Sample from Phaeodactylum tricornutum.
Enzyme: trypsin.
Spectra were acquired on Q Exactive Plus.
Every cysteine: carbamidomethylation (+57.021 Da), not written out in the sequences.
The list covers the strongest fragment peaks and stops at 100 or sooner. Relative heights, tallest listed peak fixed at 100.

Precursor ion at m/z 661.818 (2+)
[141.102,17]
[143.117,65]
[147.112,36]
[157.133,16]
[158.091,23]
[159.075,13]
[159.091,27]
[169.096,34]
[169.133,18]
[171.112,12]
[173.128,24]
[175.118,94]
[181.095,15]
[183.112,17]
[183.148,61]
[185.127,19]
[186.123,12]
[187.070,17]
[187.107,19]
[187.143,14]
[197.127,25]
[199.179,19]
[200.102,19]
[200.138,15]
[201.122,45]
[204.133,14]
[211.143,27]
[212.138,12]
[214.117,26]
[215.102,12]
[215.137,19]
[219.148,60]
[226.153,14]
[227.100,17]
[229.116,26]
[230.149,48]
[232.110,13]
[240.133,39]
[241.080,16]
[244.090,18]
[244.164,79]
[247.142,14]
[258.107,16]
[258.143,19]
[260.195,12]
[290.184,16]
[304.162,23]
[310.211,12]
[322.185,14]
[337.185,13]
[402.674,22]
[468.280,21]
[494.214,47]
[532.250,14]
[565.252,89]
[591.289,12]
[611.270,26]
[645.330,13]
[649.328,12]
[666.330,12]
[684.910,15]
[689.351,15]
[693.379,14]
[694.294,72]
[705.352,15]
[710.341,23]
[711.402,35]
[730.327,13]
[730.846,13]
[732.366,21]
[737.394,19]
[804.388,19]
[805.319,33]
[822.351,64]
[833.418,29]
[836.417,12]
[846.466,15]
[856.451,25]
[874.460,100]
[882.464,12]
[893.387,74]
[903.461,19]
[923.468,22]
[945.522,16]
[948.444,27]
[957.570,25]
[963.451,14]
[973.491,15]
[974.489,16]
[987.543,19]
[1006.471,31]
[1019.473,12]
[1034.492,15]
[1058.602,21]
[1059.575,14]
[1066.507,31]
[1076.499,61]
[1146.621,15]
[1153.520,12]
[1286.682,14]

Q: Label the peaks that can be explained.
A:
ion	m/z
y(1)-NH3	158.09
y(1)	175.12
a(2)	219.15
b(2)	247.14
b(3)	304.16
y(4)	532.25
y(5)	645.33
y(6)	732.37
y(7)	833.42
y(8)	948.44
y(9)	1019.47
y(10)	1076.50

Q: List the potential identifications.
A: VFGADTSLEMPR
How sure: 0.90

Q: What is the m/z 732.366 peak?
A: What appears at m/z 732.366 is y(6), namely the last 6 residues (SLEMPR), charge 1+.

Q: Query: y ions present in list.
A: y1, y4, y5, y6, y7, y8, y9 and y10.